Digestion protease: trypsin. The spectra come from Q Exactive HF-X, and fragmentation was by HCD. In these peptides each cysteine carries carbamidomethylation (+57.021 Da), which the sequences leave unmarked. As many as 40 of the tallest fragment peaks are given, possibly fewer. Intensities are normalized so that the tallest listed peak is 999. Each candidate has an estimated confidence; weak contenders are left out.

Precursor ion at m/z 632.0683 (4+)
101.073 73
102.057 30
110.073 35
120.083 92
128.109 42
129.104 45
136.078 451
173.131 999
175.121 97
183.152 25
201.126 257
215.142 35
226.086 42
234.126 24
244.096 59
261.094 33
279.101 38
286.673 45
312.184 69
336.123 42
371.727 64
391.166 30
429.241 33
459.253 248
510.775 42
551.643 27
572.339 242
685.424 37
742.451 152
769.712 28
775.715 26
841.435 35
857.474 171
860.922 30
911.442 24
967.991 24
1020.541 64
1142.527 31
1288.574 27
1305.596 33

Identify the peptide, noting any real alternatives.
TVENFLTHVEN[+0.9840]GYYDGLIFHR [90%]

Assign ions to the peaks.
175.121 [y1], 312.184 [y2], 459.253 [y3], 572.339 [y4], 286.673 [y4(2+)], 685.424 [y5], 742.451 [y6], 371.727 [y6(2+)], 857.474 [y7], 429.241 [y7(2+)], 1020.541 [y8], 510.775 [y8(2+)], 860.922 [y14(2+)], 911.442 [y15(2+)], 967.991 [y16(2+)], 775.715 [y19(3+)], 201.126 [b2], 173.131 [a2], 215.142 [int(LT)], 226.086 [int(EN-H2O)], 244.096 [int(EN)], 279.101 [int(YD)], 336.123 [int(N[+0.9840]GY)], 391.166 [int(ENF)], 102.057 [Imm-E], 110.073 [Imm-H], 120.083 [Imm-F], 136.078 [Imm-Y]

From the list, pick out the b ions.
b2.

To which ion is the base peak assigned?
m/z 173.131 corresponds to a2, i.e. the first 2 residues (TV), charge 1+, minus CO.

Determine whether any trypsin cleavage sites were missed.
The peptide contains none.